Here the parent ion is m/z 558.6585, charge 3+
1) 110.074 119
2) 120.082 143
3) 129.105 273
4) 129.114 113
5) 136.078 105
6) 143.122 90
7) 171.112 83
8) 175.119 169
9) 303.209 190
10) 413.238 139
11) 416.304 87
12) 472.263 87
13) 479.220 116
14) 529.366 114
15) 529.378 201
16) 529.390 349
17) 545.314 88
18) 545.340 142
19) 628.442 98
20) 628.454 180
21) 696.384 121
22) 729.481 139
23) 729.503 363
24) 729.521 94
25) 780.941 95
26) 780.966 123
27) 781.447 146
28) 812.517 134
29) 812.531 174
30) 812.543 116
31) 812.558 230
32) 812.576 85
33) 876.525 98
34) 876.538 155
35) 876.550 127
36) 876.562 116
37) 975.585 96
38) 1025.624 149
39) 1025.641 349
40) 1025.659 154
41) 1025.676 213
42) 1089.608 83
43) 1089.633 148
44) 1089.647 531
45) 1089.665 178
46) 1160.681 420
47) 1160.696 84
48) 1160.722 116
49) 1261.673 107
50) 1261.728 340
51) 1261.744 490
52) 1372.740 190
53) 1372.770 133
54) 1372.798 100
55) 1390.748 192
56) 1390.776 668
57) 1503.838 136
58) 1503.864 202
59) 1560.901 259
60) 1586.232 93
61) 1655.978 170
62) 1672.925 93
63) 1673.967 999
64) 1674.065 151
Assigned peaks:
ion	m/z
y1 +R	175.119
y2 +K	303.209
y3 +I	416.304
y4 +L	529.378
y5 +V	628.454
y6 +T	729.503
y7 +M(+15.99)	876.538
y8 +V	975.585
y10 +GG	1089.647
y11 +A	1160.681
y12 +T	1261.728
y13 +E	1390.776
y14 +I	1503.864
y15 +G	1560.901
y15++	780.941
b2 +LG	171.112
b4 +IE	413.238
y7-CH4SO	812.531
y10-CH4SO	1025.641
y13-H2O	1372.770
parent	1673.967
Imm-R	129.114
y15++ M+1	781.447
Peptide matches:
  LGIETAGGVM(+15.99)TVLIKR (99%)
PTMs: oxidation on M10
Molecular formula: C73H132N20O22S
Calculated monoisotopic mass: 1672.9546 Da
Error: -0.5 ppm
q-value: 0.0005
Protein match: Heat shock cognate 71 kDa protein (HSPA8, P11142)
Protein's organism: Homo sapiens
Observed mass: 1672.954 Da
Order taken from the database: none

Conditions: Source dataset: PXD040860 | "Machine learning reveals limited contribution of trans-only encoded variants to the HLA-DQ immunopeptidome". Organism of origin: Homo sapiens. Recorded for this sample: run type: fraction series; strain: IHW09090; material: HLA-homozygous B lymphoblastoid cells; medium: RPMI with 15% fetal bovine serum and sodium pyruvate; extract: HLA-DQ-bound peptides (SPVL3 antibody affinity eluate); fraction: RP-HPLC fraction 24. Protease: none. Instrument for these spectra: TripleTOF 5600.